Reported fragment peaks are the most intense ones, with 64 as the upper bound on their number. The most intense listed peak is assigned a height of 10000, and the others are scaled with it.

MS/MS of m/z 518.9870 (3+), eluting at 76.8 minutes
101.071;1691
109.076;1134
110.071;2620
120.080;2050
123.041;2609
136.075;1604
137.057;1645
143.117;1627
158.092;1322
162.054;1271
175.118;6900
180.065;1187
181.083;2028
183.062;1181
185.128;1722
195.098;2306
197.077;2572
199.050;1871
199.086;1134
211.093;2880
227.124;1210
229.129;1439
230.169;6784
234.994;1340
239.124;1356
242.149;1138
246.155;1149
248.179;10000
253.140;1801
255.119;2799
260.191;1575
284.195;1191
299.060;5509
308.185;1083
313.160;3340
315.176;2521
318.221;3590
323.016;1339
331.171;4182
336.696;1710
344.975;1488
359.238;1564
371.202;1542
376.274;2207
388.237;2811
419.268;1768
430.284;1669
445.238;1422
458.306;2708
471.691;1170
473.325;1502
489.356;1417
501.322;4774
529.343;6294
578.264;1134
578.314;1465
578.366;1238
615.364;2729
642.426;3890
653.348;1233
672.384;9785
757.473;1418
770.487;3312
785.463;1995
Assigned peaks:
175.12: y1 +R
246.16: y2 +A
359.24: y3 +L
458.31: y4 +V
529.34: y5 +A
642.43: y6 +L
770.49: y7 +Q
388.24: b2 +[TMT6plex]-TG
501.32: b3 +L
615.36: b4 +N
672.38: b5 +G
785.46: b6 +L
158.09: y1-NH3
229.13: y2-NH3
473.33: a3
757.47: a6
284.20: internal-LAV
101.07: immonium Q
230.17: whole tag
Possible identities: {"[TMT6plex]-TGLNGLQLAVLAR": "99%"}
Elemental formula: C66[13C]4H124N19[15N]O19; Explained intensity: 40%; Cleavages seen: 11 of 12; Protein's organism: Mus musculus; Order not fixed by the main ion series: T1-G2

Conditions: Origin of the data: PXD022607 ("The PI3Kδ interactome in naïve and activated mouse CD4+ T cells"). Sample source (organism): Mus musculus. Sample details: material: CD4+ T cell blasts; extract: streptavidin affinity purification; mixed: p110δ-AviTag vs control pull-down, unstimulated vs TCR-stimulated. Proteins were proteolysed with trypsin. Acquisition details: instrument Q Exactive Plus, fragmentation HCD.